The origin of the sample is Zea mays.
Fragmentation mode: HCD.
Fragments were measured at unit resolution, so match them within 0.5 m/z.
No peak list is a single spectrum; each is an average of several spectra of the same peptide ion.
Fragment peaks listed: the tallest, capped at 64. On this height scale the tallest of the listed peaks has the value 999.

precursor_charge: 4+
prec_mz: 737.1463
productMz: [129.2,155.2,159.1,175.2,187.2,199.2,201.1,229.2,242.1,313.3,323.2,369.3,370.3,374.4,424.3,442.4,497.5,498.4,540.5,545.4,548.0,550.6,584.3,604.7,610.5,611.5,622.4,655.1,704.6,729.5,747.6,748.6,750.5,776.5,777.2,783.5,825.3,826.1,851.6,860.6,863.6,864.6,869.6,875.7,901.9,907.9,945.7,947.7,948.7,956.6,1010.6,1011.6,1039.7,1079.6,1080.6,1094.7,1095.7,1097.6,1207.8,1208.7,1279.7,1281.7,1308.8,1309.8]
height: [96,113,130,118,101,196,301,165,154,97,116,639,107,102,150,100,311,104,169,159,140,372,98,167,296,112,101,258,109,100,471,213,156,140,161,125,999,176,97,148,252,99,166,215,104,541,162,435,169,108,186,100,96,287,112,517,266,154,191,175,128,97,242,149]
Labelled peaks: y1 +R (175.2) | y3 +PP (369.3) | y4 +Q (497.5) | y5 +I (610.5) | y6 +H (747.6) | y6++ (374.4) | y7 +L (860.6) | y8 +S (947.7) | y9 +F (1094.7) | y9++ (548.0) | y10 +L (1207.8) | y11 +T (1308.8) | y11++ (655.1) | y12++ +V (704.6) | y14++ +GS (776.5) | y15++ +P (825.3) | y15+++ (550.6) | y16++ +T (875.7) | y16+++ (584.3) | b2 +VE (229.2) | b6 (622.4) | b7 +Q (750.5) | b8 +L (863.6) | b9 +F (1010.6) | b10 +S (1097.6) | y6-H2O (729.5) | b10-H2O (1079.6) | b12-H2O (1279.7) | a2 (201.1) | y3 M+1 (370.3) | y4 M+1 (498.4) | y5 M+1 (611.5) | y6 M+1 (748.6) | b8 M+1 (864.6) | y8 M+1 (948.7) | b9 M+1 (1011.6) | y9 M+1 (1095.7) | y10 M+1 (1208.7) | y11 M+1 (1309.8)
Peptide candidates: {"VEGQAHQLFSVTPGSVTLFSLHIQPPR": "high, 99%"}
PTMs: none
Calculated monoisotopic mass: 2944.5559 Da
Explained intensity: 71%
Cleavages seen: 20 of 26
Stretches of unproven order: V1-E2, G3-H6, G14-S15